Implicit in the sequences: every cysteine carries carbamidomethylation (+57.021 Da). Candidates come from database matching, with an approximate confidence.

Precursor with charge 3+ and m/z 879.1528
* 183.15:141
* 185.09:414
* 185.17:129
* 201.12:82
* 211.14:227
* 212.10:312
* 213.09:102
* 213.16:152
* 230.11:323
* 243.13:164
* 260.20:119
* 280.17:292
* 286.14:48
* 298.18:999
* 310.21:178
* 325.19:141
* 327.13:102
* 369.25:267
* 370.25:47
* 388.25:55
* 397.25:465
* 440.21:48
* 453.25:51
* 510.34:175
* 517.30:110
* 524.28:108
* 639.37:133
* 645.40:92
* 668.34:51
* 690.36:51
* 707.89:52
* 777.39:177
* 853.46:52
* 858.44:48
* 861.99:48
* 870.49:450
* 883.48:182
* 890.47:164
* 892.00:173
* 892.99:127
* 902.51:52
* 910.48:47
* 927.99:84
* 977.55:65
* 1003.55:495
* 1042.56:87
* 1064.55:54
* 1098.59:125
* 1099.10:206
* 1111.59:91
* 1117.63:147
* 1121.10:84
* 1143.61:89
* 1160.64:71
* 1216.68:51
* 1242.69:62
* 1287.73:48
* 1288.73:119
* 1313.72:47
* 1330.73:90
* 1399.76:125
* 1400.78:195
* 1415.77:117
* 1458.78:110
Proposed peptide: SPLVLEVDPNIQAVRTQ[Deamidated]EKEQIK
Posterior probability: 75%
Lower-ranked matches: SPLVLEVDPNIQAVR[Deamidated]TQEKEQIK [20%]
Too few site-determining ions to place the modification firmly.
Source protein: Keratin, type II cytoskeletal 8 (KRT8, P05787)
Observed mass: 2634.437 Da
Assigned peaks for the leading candidate: {"y2": 260.20, "y3": 388.25, "y4": 517.30, "y5": 645.40, "y9": 1160.64, "y11": 1330.73, "y12": 1458.78, "y15++": 892.00, "b2": 185.09, "b3": 298.18, "b4": 397.25, "b5": 510.34, "b6": 639.37, "b8": 853.46, "b10": 1064.55, "y3-H2O": 370.25, "y9-NH3": 1143.61, "y10-NH3": 1242.69, "y11-NH3": 1313.72, "y15-NH3++": 883.48, "y19-NH3++": 1111.59, "b3-H2O": 280.17, "a4": 369.25, "internal-PLV": 310.21, "internal-PNI": 325.19, "internal-DPN": 327.13, "internal-DPNI": 440.21, "internal-PNIQ": 453.25, "internal-PNIQA": 524.28}

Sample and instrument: The sample was taken from Homo sapiens. The sample: material: colon mucosa biopsy; clinical group: rheumatoid arthritis, gastrointestinal healthy; method: label-free LC-MS/MS, Q Exactive Plus, positive DDA. How were the ions fragmented? By HCD.